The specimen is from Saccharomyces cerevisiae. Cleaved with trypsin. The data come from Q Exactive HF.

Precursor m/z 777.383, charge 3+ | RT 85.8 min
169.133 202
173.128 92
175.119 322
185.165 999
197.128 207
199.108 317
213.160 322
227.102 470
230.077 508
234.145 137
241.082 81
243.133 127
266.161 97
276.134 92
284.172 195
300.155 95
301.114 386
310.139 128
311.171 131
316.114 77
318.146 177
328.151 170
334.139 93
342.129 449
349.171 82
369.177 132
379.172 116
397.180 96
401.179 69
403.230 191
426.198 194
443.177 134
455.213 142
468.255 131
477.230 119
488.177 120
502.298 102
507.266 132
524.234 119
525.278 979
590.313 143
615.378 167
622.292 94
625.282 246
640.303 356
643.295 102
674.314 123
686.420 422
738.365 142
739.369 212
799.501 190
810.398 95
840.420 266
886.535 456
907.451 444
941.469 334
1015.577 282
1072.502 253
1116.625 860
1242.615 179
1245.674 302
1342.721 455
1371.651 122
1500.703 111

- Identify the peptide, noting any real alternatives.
  1) TPEDISILPVNDEPGYLQDSK (0.99)

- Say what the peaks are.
  y2 234.145
y3 349.171
y4 477.230
y5 590.313
y7 810.398
y8 907.451
b2 199.108
b3 328.151
b4 443.177
b6 643.295
b3-H2O 310.139
b6-H2O 625.282
b7-H2O 738.365
a3 300.155

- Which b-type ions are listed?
  b2, b3, b4 and b6.

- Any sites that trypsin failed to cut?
  No missed sites.

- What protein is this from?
  Guanosine-diphosphatase (GDA1, P32621), residues 47 to 67.